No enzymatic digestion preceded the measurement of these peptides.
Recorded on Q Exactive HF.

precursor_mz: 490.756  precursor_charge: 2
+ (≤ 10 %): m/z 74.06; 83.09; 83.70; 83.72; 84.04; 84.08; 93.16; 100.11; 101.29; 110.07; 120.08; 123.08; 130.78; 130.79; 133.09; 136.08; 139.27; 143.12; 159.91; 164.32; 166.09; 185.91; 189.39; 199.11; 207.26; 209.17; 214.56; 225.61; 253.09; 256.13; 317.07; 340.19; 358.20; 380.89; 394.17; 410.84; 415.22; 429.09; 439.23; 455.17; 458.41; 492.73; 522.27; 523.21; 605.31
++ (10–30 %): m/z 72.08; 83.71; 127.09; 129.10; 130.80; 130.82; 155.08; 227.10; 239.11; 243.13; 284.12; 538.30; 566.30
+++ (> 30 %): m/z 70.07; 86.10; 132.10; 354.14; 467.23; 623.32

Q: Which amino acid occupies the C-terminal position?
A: L/I = leucine or isoleucine.

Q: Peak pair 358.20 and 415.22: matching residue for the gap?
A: The gap is 57.02, which matches glycine (G), residue mass 57.02.

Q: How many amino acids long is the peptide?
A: A total of 9 residues.

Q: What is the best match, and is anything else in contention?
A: THDLVGPEL - very high, 99%

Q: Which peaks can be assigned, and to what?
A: 70.07: imm. P | 72.08: imm. V | 74.06: a(1) | 84.04: imm. E-H2O | 86.10: imm. L/I | 110.07: imm. H | 127.09: GP-CO internal | 132.10: y(1) | 155.08: GP internal | 199.11: PE-CO internal | 227.10: PE internal | 239.11: b(2) | 243.13: y(2)-H2O | 253.09: HD internal | 284.12: GPE internal | 340.19: y(3)-H2O | 354.14: b(3) | 358.20: y(3) | 415.22: y(4) | 439.23: a(4) | 467.23: b(4) | 538.30: a(5) | 566.30: b(5) | 605.31: b(6)-H2O | 623.32: b(6)

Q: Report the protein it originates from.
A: Neurobeachin-like protein 2 (NBEAL2, Q6ZNJ1), residues 916 to 924.

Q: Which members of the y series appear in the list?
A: y1, y3 and y4.

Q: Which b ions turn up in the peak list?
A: b2, b3, b4, b5 and b6.

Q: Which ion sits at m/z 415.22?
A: m/z 415.22 is assigned as y(4), that is, the last 4 residues (GPEL), charge 1+.